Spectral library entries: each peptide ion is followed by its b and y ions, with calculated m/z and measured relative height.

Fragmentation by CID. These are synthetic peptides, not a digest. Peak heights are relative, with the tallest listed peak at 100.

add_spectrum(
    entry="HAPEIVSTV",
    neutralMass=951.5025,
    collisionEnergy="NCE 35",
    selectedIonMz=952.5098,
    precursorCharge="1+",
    mz=[306.156, 306.166, 405.234, 435.199, 518.318, 548.283, 647.351, 647.361, 734.383, 744.414, 815.451, 835.431],
    intensity=[1, 1, 1, 7, 3, 26, 78, 78, 25, 100, 13, 40],
    annotation=["b3", "y3", "y4", "b4", "y5", "b5", "b6", "y6", "b7", "y7", "y8", "b8"]
)

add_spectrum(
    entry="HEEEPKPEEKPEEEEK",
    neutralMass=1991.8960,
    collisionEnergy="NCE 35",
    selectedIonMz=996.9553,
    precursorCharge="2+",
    mz=[525.194, 750.342, 760.336, 859.381, 888.431, 928.426, 976.437, 1017.474, 1105.480, 1233.575, 1243.569, 1459.670, 1468.717, 1588.713, 1597.759, 1726.802],
    intensity=[72, 47, 42, 46, 14, 29, 27, 18, 19, 25, 76, 20, 100, 14, 6, 5],
    annotation=["b4", "b6", "y6", "b14^2", "y7", "y15^2", "b8", "y8", "b9", "b10", "y10", "b12", "y12", "b13", "y13", "y14"]
)

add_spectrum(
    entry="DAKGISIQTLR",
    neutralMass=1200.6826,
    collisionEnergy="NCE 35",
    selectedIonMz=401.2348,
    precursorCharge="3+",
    mz=[158.087, 175.119, 186.598, 187.071, 195.129, 243.140, 259.158, 286.656, 288.203, 315.166, 315.700, 343.198, 359.216, 372.188, 389.251, 407.227, 415.758, 444.269, 457.751, 485.272, 508.317, 517.309, 572.304, 630.393, 685.388, 717.425, 813.446, 830.509],
    intensity=[1, 9, 1, 3, 1, 3, 25, 6, 7, 3, 12, 27, 15, 2, 100, 1, 1, 2, 5, 18, 6, 65, 34, 14, 18, 1, 1, 1],
    annotation=["b3^2", "y1", "b4^2", "b2", "y3^2", "b5^2", "y4^2", "b6^2", "y2", "b3", "y5^2", "b7^2", "y6^2", "b4", "y3", "b8^2", "y7^2", "y8^2", "b9^2", "b5", "y9^2", "y4", "b6", "y5", "b7", "y6", "b8", "y7"]
)

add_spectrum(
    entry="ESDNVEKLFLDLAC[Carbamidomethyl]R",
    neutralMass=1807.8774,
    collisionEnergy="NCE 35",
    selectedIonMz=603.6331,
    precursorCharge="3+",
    mz=[175.119, 217.082, 260.139, 317.652, 332.109, 335.150, 374.195, 401.682, 406.187, 446.152, 447.729, 458.225, 504.271, 519.271, 531.759, 545.220, 568.318, 588.301, 632.840, 634.298, 645.814, 674.263, 682.374, 702.356, 737.875, 739.395, 747.382, 796.909, 802.358, 840.425, 894.450, 915.442, 1007.534, 1062.510, 1135.629, 1175.594, 1290.621, 1474.742],
    intensity=[1, 1, 3, 4, 1, 24, 19, 1, 89, 1, 8, 4, 2, 35, 10, 6, 6, 13, 36, 100, 14, 6, 8, 30, 14, 6, 43, 10, 2, 1, 6, 6, 1, 7, 1, 1, 1, 1],
    annotation=["y1", "b2", "y4^2", "y5^2", "b3", "y2", "y6^2", "b7^2", "y3", "b4", "y7^2", "b8^2", "y8^2", "y4", "b9^2", "b5", "y9^2", "b10^2", "y10^2", "y5", "b11^2", "b6", "y11^2", "b12^2", "b13^2", "y12^2", "y6", "y13^2", "b7", "y14^2", "y7", "b8", "y8", "b9", "y9", "b10", "b11", "b13"]
)

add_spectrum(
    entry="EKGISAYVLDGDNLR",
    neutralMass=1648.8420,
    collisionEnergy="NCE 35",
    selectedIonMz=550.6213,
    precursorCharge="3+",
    mz=[158.087, 175.119, 258.145, 259.140, 288.203, 315.166, 345.164, 375.195, 401.706, 424.729, 428.250, 451.241, 481.271, 515.282, 517.273, 532.772, 538.785, 567.295, 568.291, 574.294, 586.320, 611.807, 624.809, 668.349, 681.830, 689.321, 696.859, 738.372, 749.383, 760.907, 802.405, 848.451, 901.474, 961.535, 1064.537, 1135.574],
    intensity=[1, 1, 1, 1, 3, 1, 12, 3, 58, 20, 3, 8, 36, 2, 9, 7, 14, 1, 5, 12, 3, 5, 2, 1, 2, 100, 1, 2, 14, 2, 32, 38, 2, 4, 1, 1],
    annotation=["b3^2", "y1", "b2", "y4^2", "y2", "b3", "y6^2", "b7^2", "y7^2", "b8^2", "b4", "y8^2", "b9^2", "b5", "y4", "y9^2", "b10^2", "b11^2", "y10^2", "y5", "b6", "y11^2", "b12^2", "y12^2", "b13^2", "y6", "y13^2", "b14^2", "b7", "y14^2", "y7", "b8", "y8", "b9", "y9", "y10"]
)